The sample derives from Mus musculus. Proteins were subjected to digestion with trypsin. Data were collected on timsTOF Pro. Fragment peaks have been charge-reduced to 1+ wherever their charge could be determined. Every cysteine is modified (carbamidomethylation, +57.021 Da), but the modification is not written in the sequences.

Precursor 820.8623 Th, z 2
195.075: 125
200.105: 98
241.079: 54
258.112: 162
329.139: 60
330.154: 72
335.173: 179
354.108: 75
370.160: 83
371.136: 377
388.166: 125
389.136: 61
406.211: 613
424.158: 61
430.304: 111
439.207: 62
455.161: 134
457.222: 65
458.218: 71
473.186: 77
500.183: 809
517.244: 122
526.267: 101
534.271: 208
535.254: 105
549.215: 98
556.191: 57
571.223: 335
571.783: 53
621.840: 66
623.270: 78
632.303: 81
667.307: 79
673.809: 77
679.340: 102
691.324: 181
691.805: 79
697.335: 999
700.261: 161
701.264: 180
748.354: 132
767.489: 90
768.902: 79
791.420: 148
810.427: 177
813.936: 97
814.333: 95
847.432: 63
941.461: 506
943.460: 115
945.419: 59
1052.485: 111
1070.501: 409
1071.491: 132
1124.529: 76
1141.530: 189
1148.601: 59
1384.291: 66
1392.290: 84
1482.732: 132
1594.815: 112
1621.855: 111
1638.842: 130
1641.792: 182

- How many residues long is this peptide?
  Number of residues: 14.

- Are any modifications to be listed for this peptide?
  Yes, it bears cyclisation to pyroglutamate on the N-terminus.

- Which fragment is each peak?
  200.105: internal QA; 335.173: y3; 354.108: b3-NH3; 371.136: b3; 388.166: internal QAGM; 406.211: y4; 500.183: b4; 517.244: y5-NH3; 534.271: y5; 571.223: b5; 697.335: y6; 700.261: b6; 810.427: y7; 941.461: y8; 1052.485: y9-H2O; 1070.501: y9; 1124.529: y10-NH3; 1141.530: y10

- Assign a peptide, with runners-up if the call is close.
  (-17.03)-QMQEAEMIYQAGMK
Assignment confidence: 99%
Other possibilities: -

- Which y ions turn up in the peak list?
  y3, y4, y5, y6, y7, y8, y9 and y10.

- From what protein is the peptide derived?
  Protein sel-1 homolog 1 (Sel1l, Q9Z2G6), residues 175 to 188.